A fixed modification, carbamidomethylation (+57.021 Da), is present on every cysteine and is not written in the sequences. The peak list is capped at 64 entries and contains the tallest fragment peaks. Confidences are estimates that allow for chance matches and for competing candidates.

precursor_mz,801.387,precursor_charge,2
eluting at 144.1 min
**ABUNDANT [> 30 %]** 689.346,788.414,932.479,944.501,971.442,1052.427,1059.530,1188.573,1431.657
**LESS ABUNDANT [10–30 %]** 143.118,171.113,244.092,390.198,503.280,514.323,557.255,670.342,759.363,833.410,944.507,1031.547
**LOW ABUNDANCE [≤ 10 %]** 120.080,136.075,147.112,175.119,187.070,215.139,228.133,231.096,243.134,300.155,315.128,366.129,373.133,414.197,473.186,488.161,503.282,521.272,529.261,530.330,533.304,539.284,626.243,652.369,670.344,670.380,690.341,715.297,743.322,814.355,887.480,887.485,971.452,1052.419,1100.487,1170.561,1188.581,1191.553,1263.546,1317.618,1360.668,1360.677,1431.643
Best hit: AVGGEEDGVVGEINEK
Est. probability: 0.99
Mods: none
Elemental formula: C66H108N18O28
Matched intensity: 53%
Bond coverage: 12 of 15
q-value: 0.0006
Precursor neutral mass: 1600.759 Da
Cleavage: one end was not made by the enzyme
Interpreted peaks: y1 +K (147.112) | y3 +NE (390.198) | y4 +I (503.282) | y6 +GE (689.346) | y7 +V (788.414) | y8 +V (887.485) | y9 +G (944.507) | y10 +D (1059.530) | y11 +E (1188.573) | y12 +E (1317.618) | y14 +GG (1431.657) | b2 +AV (171.113) | b3 +G (228.133) | b5 +GE (414.197) | b9 (814.355) | y11-H2O (1170.561) | a2 (143.118) | int(GE) (187.070) | int(EI-CO) (215.139) | int(EI) (243.134) | int(NE) (244.092) | int(GEI) (300.155) | int(GGEE) (373.133)

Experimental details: Species of origin: Schaalia odontolytica. Enzyme used for proteolysis: trypsin. The instrument in this experiment was Orbitrap Fusion.